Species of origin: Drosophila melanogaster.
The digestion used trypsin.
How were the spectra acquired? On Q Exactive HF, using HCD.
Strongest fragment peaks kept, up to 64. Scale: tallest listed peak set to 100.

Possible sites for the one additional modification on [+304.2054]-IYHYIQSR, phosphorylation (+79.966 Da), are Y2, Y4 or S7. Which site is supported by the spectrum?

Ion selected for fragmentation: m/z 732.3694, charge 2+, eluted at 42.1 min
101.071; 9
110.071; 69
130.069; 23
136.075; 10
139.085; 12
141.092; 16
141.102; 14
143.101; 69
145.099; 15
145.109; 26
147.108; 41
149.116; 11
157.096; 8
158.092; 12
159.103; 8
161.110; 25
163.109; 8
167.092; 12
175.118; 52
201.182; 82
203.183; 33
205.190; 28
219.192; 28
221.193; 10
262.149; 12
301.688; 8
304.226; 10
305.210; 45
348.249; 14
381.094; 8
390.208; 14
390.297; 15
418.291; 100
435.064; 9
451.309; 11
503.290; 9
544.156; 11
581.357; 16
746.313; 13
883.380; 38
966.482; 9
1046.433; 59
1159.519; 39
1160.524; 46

Assigned site Y4: [+304.2054]-IYHY[+79.9663]IQSR. The modification must be on Y4, not on Y2, to fit b2+ at 581.357, y5+ at 746.313 and y6+ at 883.380. The ion evidence from y2+ at 262.149, y3+ at 390.208 and y4+ at 503.290 matches a modified Y4 and not a modification on S7.

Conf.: 99%
What each peak is:
  101.071 Imm-Q
  110.071 Imm-H
  136.075 Imm-Y
  158.092 y1-NH3+
  175.118 y1+
  262.149 y2+
  305.210 cleaved tag
  390.208 y3+
  390.297 a1+
  418.291 b1+
  503.290 y4+
  544.156 internal-YHY[+79.9663]
  581.357 b2+
  746.313 y5+
  883.380 y6+
  1046.433 y7+